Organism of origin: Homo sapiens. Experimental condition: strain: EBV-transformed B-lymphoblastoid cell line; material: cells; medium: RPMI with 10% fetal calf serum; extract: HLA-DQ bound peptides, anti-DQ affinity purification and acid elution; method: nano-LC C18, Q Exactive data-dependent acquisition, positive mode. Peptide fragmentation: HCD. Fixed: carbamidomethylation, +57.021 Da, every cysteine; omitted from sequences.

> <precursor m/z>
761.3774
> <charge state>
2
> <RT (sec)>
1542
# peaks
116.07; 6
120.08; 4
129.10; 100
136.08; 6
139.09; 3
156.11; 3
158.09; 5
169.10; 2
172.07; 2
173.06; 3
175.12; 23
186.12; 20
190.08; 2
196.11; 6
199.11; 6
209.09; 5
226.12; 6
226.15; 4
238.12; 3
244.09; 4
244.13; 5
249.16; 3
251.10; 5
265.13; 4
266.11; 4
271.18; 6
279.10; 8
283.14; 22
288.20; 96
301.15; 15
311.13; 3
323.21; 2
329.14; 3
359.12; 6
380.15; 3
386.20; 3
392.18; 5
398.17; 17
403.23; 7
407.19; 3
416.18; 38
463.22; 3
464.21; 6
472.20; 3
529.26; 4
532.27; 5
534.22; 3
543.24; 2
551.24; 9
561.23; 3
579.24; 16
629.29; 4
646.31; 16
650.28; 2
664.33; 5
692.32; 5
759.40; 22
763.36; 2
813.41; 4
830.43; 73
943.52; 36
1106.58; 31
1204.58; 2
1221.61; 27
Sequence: DGKDYIALNEDLR (85%); else DGKDYLALNEDLR (15%)
The I/L forms fit the peaks equally well.
Mods: none | Theoretical neutral mass: 1520.7471 Da | Mass error: -4.5 ppm | Share of listed intensity explained: 75% | Stretches of unproven order: D1-G2
Annotated peaks, taking the likeliest candidate:
136.08  Y immonium
158.09  y1-NH3
173.06  b2
175.12  y1
186.12  int GK
244.09  int NE
244.13  int KD
251.10  int DY-CO
271.18  y2-NH3
279.10  int DY
283.14  b3-H2O
288.20  y2
301.15  b3
359.12  int NED
386.20  y3-NH3
392.18  int DYI
398.17  b4-H2O
403.23  y3
407.19  int KDY
416.18  b4
463.22  int DYIA
464.21  int GKDY
472.20  int LNED
532.27  y4
551.24  a5
561.23  b5-H2O
579.24  b5
629.29  y5-NH3
646.31  y5
664.33  a6
692.32  b6
759.40  y6
763.36  b7
813.41  y7-NH3
830.43  y7
943.52  y8
1106.58  y9
1204.58  y10-NH3
1221.61  y10